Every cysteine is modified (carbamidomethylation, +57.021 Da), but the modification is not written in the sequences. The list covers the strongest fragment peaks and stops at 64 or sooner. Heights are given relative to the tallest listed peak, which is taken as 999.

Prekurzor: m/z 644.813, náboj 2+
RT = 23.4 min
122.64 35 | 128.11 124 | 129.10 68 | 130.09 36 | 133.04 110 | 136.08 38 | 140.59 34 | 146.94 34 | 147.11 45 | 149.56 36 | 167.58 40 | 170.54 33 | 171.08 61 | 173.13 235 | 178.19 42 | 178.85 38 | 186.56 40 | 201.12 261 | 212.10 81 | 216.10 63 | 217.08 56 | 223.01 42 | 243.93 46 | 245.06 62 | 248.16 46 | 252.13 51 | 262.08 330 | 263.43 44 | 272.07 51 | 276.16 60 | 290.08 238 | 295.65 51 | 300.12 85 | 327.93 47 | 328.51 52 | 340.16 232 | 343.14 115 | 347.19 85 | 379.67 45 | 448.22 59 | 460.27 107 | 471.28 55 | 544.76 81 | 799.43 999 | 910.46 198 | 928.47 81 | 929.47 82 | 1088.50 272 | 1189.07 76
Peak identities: 147.11: y1 +K; 276.16: y2 +E; 347.19: y3 +A; 460.27: y4 +L; 799.43: y7 +PNQ; 928.47: y8 +E; 1088.50: y9 +C; 544.76: y9++; 201.12: b2 +VT; 129.10: y1-H2O; 130.09: y1-NH3; 910.46: y8-H2O; 343.14: b3-H2O; 173.13: a2; 212.10: int. PN; 262.08: int. TC; 272.07: int. CE-H2O; 290.08: int. CE; 340.16: int. PNQ; 133.04: imm(C(cam)); 929.47: y8 isotope
Best hit: VTCEPNQLAEK 99%
Modifications: only the fixed ones
Elemental formula: C53H89N15O20S
Bonds covered: 7 of 10
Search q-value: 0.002
Protein: Chitin synthase 1 (CHS1, P08004)
Precursor neutral mass: 1287.611 Da

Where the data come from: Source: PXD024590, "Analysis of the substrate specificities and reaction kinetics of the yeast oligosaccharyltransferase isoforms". organism=Saccharomyces cerevisiae. The sample: strain: BY4742 derivative; material: purified oligosaccharyltransferase complex; genotype: OST3 complex only (ost6 deletion, OST3 overexpression, OST4-1D4 tag); extract: tryptic peptides, EndoH deglycosylated. Digestion: trypsin. The fragmentation method was HCD, and the measurements were made on Q Exactive.